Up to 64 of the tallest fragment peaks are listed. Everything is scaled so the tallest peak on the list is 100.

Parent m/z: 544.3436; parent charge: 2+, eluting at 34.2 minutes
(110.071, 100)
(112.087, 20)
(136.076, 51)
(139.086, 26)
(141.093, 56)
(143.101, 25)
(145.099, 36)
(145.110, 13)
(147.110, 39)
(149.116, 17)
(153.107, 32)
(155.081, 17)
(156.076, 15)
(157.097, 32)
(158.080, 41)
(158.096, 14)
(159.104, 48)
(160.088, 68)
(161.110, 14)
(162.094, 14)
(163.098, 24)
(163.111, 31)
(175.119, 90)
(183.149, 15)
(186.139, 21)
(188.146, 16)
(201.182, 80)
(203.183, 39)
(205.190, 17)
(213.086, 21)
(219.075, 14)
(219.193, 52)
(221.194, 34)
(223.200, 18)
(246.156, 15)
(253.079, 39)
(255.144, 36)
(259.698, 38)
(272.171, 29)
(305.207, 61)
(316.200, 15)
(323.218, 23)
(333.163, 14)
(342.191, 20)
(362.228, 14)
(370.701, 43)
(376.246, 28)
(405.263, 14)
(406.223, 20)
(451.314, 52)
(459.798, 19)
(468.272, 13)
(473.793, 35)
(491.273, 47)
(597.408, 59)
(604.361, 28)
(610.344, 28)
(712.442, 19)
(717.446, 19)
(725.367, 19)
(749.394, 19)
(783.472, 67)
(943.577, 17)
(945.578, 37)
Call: [iTRAQ8plex]-ADIIVPR - 0.98
PTMs: an iTRAQ 8-plex tag on the N-terminus; Formula: C42[13C]7H86N13[15N]O13; Monoisotopic mass: 1086.6704 Da; Share of listed intensity explained: 19%; Backbone bonds with an ion: 6 of 6; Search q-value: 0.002; Neutral mass: 1086.673 Da; Order not shown by the fragments: none
Labelled peaks: 175.119 (y(1) +R) | 272.171 (y(2) +P) | 597.408 (y(5) +IIV) | 712.442 (y(6) +D) | 376.246 (b(1) +[iTRAQ8plex]-A) | 491.273 (b(2) +D) | 604.361 (b(3) +I) | 717.446 (b(4) +I) | 158.096 (y(1)-NH3) | 255.144 (y(2)-NH3) | 112.087 (imm. R-NH3)

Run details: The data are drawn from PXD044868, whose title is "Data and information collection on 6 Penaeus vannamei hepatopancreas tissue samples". Sample from Penaeus vannamei. Conditions of this sample: material: hepatopancreas; treatment: white spot syndrome virus infection; time: 12 h post infection. Cleaved with trypsin. Data were collected on Q Exactive HF.